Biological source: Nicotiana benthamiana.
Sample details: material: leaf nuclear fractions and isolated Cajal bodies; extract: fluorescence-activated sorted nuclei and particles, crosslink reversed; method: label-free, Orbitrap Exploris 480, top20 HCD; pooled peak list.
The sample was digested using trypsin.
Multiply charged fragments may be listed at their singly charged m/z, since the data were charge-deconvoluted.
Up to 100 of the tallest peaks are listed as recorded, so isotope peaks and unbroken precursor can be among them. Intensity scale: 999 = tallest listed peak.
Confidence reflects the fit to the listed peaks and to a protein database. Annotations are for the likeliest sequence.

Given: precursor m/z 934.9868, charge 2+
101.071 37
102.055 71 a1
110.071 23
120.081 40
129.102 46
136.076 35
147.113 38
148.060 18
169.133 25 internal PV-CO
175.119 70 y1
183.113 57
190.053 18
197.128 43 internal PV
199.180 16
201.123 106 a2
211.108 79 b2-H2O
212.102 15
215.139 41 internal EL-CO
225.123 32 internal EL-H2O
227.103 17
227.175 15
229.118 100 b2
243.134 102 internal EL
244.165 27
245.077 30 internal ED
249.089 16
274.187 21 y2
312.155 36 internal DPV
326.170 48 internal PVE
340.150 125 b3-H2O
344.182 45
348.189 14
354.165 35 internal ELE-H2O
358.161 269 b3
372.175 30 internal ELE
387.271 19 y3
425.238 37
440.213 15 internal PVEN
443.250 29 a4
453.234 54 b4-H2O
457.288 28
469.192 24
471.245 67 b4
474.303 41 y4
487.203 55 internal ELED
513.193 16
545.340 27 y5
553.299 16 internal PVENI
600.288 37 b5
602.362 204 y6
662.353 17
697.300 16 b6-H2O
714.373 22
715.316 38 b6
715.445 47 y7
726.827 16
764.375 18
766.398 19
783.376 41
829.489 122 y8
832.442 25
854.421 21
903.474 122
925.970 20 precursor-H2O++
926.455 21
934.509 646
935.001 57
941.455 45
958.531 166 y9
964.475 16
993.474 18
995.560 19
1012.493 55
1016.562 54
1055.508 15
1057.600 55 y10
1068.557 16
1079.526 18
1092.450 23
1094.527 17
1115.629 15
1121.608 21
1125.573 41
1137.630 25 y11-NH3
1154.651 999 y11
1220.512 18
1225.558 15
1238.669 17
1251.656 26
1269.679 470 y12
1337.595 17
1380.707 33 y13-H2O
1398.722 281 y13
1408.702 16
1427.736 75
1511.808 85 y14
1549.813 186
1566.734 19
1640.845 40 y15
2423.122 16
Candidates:
1) EVELEDPVENIGASLVR - almost certain
Modifications: none
Backbone bonds with an ion: 15 of 16
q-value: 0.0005
Precursor neutral mass: 1867.959 Da
Order taken from the database: E1-V2